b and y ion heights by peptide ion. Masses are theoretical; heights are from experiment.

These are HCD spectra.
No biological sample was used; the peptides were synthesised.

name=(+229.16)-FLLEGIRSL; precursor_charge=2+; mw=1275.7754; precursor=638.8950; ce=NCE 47
377.239: 1.000 (b1)
490.323: 0.840 (b2)
603.407: 0.440 (b3)
789.471: 0.360 (b5)
545.341: 0.340 (y5)
732.449: 0.250 (b4)
219.134: 0.140 (y2)
132.102: 0.130 (y1)
375.235: 0.130 (y3)
787.467: 0.120 (y7)
674.383: 0.110 (y6)
900.551: 0.070 (y8)
902.555: 0.050 (b6)
488.319: 0.030 (y4)
529.832: 0.030 (b7^2+)

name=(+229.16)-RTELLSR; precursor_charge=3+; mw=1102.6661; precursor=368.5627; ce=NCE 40
175.119: 1.000 (y1)
308.684: 0.590 (b3^2+)
375.235: 0.500 (y3)
262.151: 0.420 (y2)
488.319: 0.240 (y4)
309.184: 0.180 (y5^2+)
718.409: 0.140 (y6)
193.639: 0.120 (b1^2+)
617.362: 0.100 (y5)
616.362: 0.080 (b3)
729.446: 0.060 (b4)
244.163: 0.050 (b2^2+)
386.271: 0.050 (b1)
487.319: 0.050 (b2)
421.768: 0.030 (b5^2+)
244.663: 0.010 (y4^2+)

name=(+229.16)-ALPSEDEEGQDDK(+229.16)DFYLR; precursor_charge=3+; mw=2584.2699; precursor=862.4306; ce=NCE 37
301.207: 1.000 (b1)
414.291: 0.820 (b2)
598.335: 0.680 (y4)
175.119: 0.410 (y1)
535.813: 0.390 (y6^2+)
1086.500: 0.320 (y16^2+)
842.446: 0.280 (b6)
593.327: 0.260 (y7^2+)
994.458: 0.210 (y14^2+)
872.423: 0.170 (y12^2+)
743.380: 0.160 (y10^2+)
971.488: 0.100 (b7)
727.419: 0.090 (b5)
1070.620: 0.090 (y6)
807.902: 0.080 (y11^2+)
1100.531: 0.070 (b8)
1206.086: 0.070 (b17^2+)
451.266: 0.060 (y3)
713.362: 0.060 (y5)
1143.042: 0.060 (y17^2+)
1185.646: 0.060 (y7)
288.203: 0.050 (y2)
929.936: 0.050 (y13^2+)
1515.665: 0.050 (b12)
650.840: 0.040 (y8^2+)
1037.974: 0.040 (y15^2+)
1068.013: 0.040 (b15^2+)
1149.544: 0.040 (b16^2+)
1300.673: 0.040 (y8)
1400.638: 0.040 (b11)
1485.754: 0.040 (y10)
1157.552: 0.030 (b9)
511.344: 0.020 (b3)
714.870: 0.020 (y9^2+)
936.965: 0.020 (b13^2+)
1285.611: 0.020 (b10)
1614.796: 0.010 (y11)